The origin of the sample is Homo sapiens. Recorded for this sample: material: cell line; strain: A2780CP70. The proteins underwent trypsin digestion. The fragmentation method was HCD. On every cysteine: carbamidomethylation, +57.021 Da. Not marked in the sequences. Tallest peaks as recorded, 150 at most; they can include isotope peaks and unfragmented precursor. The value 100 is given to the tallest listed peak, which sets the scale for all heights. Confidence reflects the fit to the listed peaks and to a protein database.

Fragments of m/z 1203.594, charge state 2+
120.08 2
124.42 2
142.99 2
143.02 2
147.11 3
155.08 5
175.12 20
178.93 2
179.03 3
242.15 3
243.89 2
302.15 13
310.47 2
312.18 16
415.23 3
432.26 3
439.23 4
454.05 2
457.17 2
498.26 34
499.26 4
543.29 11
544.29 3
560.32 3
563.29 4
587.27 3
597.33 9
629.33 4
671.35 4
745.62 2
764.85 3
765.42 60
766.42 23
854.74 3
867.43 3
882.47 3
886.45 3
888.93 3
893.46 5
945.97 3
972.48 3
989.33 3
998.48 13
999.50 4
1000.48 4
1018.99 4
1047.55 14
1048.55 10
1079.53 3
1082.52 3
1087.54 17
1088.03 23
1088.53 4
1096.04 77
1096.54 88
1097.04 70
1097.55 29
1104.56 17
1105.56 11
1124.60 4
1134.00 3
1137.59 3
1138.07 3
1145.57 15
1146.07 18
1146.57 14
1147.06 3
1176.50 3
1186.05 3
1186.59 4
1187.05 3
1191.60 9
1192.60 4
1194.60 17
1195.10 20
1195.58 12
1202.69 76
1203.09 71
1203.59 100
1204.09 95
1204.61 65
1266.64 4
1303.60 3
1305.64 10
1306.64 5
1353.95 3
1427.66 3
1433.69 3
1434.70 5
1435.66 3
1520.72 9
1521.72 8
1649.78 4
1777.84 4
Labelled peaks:
175.12  y1+ +R
312.18  y2+ +H
498.26  y3+ +W
597.33  y4+ +V
765.42  y6+ +PA
893.46  y7+ +Q
1047.55  y9+ +PG
1104.56  y10+ +G
1191.60  y11+ +S
1305.64  y12+ +N
1433.69  y13+ +Q
1520.72  y14+ +S
888.93  y16++ +QQ
1018.99  y18++ +FL
1096.04  y20++ +PG
1145.57  y21++ +V
629.33  b6+
972.48  b9+ +QQS
1087.54  y10-NH3+
867.43  b8-H2O+
1082.52  b10-H2O+
1194.60  prec-NH3++
1203.09  prec++
155.08  int. PG
242.15  int. LQ
302.15  int. PGF
415.23  int. PGFL
543.29  int. PGFLQ
671.35  int. PGFLQQ
120.08  F immonium
544.29  int. PGFLQ iso1
766.42  y6+ iso1
1048.55  y9+ iso1
1096.54  y20++ iso1
1097.04  y20++ iso2
1097.55  y20++ iso3
1105.56  y10+ iso1
1146.07  y21++ iso1
1146.57  y21++ iso2
1195.10  prec-NH3++ iso1
1203.59  prec++ iso1
1204.09  prec++ iso2
1306.64  y12+ iso1
1434.70  y13+ iso1
1521.72  y14+ iso1
Ranked matches:
  DVPGFLQQSQNSGPGQPAVWHR via the M+1 peak, 0.90
Mods: none
Elemental formula: C106H157N33O32
Calculated mass: 2404.1672 Da
Explained intensity: 75%
Backbone bonds with an ion: 16 of 21
Species: Homo sapiens
Measured neutral mass: 2405.173 Da (M+1 peak)
Order taken from the database: P3-G4, F5-L6, P14-G15, P17-A18